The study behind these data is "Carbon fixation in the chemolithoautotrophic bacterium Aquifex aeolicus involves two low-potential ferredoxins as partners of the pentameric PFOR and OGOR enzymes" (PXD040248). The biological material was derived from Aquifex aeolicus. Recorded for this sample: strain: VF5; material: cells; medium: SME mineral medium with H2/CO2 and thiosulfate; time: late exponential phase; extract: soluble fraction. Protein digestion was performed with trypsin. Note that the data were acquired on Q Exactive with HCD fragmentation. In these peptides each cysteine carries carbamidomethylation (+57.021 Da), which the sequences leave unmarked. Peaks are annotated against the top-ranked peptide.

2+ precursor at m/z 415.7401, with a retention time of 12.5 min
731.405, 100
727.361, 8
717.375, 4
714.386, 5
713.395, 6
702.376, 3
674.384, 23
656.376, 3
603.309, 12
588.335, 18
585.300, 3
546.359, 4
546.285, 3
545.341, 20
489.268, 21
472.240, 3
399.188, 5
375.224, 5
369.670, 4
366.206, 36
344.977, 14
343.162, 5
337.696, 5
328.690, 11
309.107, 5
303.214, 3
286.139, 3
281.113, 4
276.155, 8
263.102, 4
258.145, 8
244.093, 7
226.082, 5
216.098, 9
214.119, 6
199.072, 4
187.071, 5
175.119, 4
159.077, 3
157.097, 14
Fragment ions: 175.119 is y(1), 303.214 is y(2), 545.341 is y(4), 674.384 is y(5), 337.696 is y(5)^2+, 731.405 is y(6), 366.206 is y(6)^2+, 157.097 is b(2), 286.139 is b(3), 656.376 is y(5)-H2O, 713.395 is y(6)-H2O, 258.145 is a(3), 159.077 is GE-CO internal, 187.071 is GE internal
Top hit: VGEEIKR, 65%; VGEELRK, 20%
More than one sequence is compatible with the scan.